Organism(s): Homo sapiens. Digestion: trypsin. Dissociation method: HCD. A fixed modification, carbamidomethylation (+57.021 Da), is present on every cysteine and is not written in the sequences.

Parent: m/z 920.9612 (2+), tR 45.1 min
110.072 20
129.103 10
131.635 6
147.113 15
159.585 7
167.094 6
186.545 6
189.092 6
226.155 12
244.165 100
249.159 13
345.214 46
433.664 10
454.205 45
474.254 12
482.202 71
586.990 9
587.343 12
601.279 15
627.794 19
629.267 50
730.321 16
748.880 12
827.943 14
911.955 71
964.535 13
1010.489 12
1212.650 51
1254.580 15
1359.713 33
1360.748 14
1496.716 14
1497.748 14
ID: GETGHFTFTLYLETPK
Certainty: very strong, 99%
Modifications: none; Monoisotopic mass: 1839.9043 Da; Protein: Pregnancy-specific beta-1-glycoprotein 3 (PSG3, Q16557); Protein positions: 133-148; Protein's organism: Homo sapiens; Observed mass: 1839.908 Da
Labelled peaks:
110.072 20 imm(H)
129.103 10 y1-H2O
131.635 6 ?
147.113 15 y1
159.585 7 ?
167.094 6 ?
186.545 6 ?
189.092 6 ?
226.155 12 y2-H2O
244.165 100 y2
249.159 13 ?
345.214 46 y3
433.664 10 ?
454.205 45 a5
474.254 12 y4
482.202 71 b5
586.990 9 ?
587.343 12 y5
601.279 15 ?
627.794 19 b11²⁺
629.267 50 b6
730.321 16 b7
748.880 12 y12²⁺
827.943 14 y14²⁺
911.955 71 prec-H2O²⁺
964.535 13 y8
1010.489 12 ?
1212.650 51 y10
1254.580 15 b11
1359.713 33 y11
1360.748 14 ?
1496.716 14 b13
1497.748 14 ?